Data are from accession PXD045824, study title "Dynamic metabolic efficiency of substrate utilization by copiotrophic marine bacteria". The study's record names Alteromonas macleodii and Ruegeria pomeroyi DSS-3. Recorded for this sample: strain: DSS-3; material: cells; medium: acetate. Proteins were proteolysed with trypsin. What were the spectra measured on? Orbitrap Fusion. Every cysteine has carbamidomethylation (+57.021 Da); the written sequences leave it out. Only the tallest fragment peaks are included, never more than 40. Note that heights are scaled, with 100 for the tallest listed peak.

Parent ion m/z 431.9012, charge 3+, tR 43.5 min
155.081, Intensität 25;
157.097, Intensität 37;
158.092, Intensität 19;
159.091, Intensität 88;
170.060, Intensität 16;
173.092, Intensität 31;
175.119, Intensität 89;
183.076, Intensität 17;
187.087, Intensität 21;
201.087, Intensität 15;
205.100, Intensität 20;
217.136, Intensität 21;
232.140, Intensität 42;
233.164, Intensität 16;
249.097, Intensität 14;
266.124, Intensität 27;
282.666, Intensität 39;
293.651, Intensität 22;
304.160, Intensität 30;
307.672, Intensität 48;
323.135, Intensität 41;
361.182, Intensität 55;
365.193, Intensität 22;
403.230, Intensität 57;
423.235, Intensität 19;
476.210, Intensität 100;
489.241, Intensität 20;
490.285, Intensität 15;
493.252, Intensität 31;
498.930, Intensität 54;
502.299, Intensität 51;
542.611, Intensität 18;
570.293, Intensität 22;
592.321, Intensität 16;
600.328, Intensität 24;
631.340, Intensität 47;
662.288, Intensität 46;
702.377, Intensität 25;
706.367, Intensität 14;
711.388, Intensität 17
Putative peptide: VQHQVAEVVER
How sure: firm
Other contenders: none
Formula: C55H92N18O18
Precursor mass error: -1.5 ppm
Explained intensity: 29%
Backbone bonds with an ion: 8 of 10
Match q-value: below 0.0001
Protein: Transporter, AcrB/AcrD/AcrF family (SPO0293, Q5LX87)
Measured neutral mass: 1292.682 Da
Residues the ladder does not order: V1-H3
Peak assignments: {"175.119": "y1", "403.230": "y3", "502.299": "y4", "631.340": "y5", "493.252": "b4", "304.160": "y2", "702.377": "y6", "365.193": "b3", "158.092": "y1-NH3", "592.321": "b5"}